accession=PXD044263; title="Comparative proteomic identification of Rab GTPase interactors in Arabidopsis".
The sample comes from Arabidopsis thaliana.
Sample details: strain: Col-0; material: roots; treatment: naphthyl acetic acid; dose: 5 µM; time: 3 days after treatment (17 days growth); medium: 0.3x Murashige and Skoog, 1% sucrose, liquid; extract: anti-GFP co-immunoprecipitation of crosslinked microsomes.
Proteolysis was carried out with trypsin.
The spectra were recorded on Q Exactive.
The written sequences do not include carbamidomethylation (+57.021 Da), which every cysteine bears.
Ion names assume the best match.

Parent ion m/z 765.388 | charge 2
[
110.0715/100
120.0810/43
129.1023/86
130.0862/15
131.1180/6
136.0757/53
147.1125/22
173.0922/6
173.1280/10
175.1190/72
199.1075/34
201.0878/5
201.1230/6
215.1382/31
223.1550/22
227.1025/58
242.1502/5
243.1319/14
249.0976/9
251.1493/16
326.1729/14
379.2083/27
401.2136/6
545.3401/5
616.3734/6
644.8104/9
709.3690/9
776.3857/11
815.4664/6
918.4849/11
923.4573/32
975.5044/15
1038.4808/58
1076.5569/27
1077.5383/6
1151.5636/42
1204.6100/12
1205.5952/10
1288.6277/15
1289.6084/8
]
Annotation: {"y1 +R": 175.1190, "y7": 776.3857, "y8 +F": 923.4573, "y9 +D": 1038.4808, "y10 +L": 1151.5636, "y11 +H": 1288.6277, "y11++": 644.8104, "b2 +LQ": 242.1502, "b3 +H": 379.2083, "int IE-CO": 215.1382, "int HL-CO": 223.1550, "int IE": 243.1319, "int HL": 251.1493, "imm(H)": 110.0715, "imm(F)": 120.0810}
Best candidate: LQHLDFSGSQIER
Certainty: 99%
Molecular formula: C66H104N20O22; Cleavages seen: 6 of 12; Neutral mass: 1528.761 Da; Residues the ladder does not order: L1-Q2, S7-E12